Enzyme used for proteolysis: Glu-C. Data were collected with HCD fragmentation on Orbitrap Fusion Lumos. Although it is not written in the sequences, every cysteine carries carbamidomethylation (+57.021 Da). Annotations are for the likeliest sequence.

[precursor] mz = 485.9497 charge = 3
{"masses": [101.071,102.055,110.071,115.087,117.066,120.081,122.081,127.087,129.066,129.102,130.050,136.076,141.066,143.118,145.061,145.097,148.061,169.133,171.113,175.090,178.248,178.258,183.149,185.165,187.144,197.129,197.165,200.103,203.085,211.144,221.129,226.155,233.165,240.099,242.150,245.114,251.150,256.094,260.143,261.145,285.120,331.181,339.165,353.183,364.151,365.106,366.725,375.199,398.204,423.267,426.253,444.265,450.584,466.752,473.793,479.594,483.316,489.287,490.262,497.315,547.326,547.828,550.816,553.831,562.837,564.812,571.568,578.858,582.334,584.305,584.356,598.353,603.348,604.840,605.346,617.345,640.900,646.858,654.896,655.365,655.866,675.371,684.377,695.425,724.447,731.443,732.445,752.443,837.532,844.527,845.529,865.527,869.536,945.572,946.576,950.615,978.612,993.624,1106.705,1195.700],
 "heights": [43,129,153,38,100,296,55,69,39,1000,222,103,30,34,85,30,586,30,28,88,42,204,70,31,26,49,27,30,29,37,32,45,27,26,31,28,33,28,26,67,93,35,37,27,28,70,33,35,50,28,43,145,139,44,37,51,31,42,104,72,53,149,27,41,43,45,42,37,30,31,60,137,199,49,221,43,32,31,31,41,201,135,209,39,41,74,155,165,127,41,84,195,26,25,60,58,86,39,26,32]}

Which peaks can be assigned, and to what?
148.061 y1
130.050 y1-H2O
444.265 b4
598.353 b12++
102.055 imm. E
175.090 a2
261.145 y2
426.253 b4-H2O
562.837 b11++
553.831 b11-H2O++
695.425 b7-H2O
331.181 b3
251.150 b5++
1195.700 b12
654.896 b13++
203.085 b2
869.536 b8

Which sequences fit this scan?
AMKIGLVRPGTALE (confidence 99%)

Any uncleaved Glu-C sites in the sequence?
No missed sites.